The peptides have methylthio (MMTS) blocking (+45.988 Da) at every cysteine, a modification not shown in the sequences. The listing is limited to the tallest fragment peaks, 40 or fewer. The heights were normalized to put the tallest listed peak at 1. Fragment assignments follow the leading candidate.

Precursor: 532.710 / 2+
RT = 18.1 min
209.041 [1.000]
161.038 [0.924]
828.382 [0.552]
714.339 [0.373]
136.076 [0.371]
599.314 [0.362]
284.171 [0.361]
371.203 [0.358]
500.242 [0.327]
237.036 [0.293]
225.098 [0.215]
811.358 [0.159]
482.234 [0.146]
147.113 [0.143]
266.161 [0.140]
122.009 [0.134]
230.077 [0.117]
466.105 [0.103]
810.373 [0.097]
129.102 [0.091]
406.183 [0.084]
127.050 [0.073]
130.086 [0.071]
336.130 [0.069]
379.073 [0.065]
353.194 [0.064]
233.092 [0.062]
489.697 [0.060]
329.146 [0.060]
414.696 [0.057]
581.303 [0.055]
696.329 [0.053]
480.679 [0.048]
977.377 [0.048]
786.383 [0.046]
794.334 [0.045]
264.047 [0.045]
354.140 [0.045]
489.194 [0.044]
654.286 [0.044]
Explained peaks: 147.113 -> y1+; 284.171 -> y2+; 371.203 -> y3+; 500.242 -> y4+; 599.314 -> y5+; 714.339 -> y6+; 828.382 -> y7+; 414.696 -> y7++; 977.377 -> y8+; 489.194 -> y8++; 237.036 -> b2+; 466.105 -> b4+; 129.102 -> y1-H2O+; 130.086 -> y1-NH3+; 266.161 -> y2-H2O+; 353.194 -> y3-H2O+; 482.234 -> y4-H2O+; 581.303 -> y5-H2O+; 696.329 -> y6-H2O+; 810.373 -> y7-H2O+; 811.358 -> y7-NH3+; 406.183 -> y7-NH3++; 480.679 -> y8-NH3++; 209.041 -> a2+; 225.098 -> int. SH; 230.077 -> int. ND; 264.047 -> int. CN; 329.146 -> int. NDV; 336.130 -> int. ESH-H2O; 354.140 -> int. ESH; 379.073 -> int. CND
Likeliest peptide: SCNDVESHK [99%]
Mods: only the fixed ones; Protein match: Peroxiredoxin (AXG93_903s1190, A0A176VZA8); Protein positions: 107-115; Observed mass: 1063.405 Da; Cleavage: one end was not made by the enzyme

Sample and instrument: The specimen is from Marchantia polymorpha. Enzyme: trypsin. MS2 spectra: HCD, acquired on Orbitrap Exploris 480.